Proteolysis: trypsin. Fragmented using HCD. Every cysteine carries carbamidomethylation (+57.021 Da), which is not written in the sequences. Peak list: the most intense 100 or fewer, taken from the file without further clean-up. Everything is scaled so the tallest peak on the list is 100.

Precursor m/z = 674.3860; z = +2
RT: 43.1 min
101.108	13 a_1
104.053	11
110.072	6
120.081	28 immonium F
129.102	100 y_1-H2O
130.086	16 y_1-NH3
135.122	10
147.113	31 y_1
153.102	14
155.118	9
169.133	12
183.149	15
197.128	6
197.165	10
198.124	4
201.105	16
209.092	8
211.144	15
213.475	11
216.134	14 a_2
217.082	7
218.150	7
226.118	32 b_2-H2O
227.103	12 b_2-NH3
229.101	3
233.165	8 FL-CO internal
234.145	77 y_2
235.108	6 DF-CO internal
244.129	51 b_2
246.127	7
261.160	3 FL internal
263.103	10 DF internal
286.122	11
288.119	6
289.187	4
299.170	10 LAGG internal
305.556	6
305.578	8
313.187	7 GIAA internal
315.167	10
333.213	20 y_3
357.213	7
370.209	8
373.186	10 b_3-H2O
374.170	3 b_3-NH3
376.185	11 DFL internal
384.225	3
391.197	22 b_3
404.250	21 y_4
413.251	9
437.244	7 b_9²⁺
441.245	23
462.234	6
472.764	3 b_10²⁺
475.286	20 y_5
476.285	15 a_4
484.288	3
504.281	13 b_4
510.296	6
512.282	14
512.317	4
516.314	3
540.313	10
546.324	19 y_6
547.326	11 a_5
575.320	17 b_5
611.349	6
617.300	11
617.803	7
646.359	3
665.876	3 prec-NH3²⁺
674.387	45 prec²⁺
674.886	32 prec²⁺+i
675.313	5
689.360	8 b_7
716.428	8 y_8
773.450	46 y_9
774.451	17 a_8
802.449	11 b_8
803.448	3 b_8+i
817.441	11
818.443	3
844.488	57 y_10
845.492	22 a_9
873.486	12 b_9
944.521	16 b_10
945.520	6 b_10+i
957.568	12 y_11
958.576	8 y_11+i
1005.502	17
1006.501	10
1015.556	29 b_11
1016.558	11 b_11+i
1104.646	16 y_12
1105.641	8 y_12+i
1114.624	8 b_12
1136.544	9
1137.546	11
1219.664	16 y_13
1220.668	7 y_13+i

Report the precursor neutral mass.
Neutral mass: 1346.757 Da; formula: (m/z − 1.00728) × 2.

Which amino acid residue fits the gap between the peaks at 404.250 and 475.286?
With a residue mass of 71.037, alanine (A) matches the gap of 71.036.

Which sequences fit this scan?
1. KDFLAGGIAAAVSK - 0.99

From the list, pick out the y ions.
y1, y2, y3, y4, y5, y6, y8, y9, y10, y11, y12 and y13.

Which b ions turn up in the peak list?
b2, b3, b4, b5, b7, b8, b9, b10, b11 and b12.

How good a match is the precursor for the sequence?
Using the theoretical m/z of 674.3852, one obtains an error of +1.2 ppm.

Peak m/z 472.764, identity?
The peak at m/z 472.764 belongs to b_10²⁺, i.e. the first 10 residues (KDFLAGGIAA), charge 2+.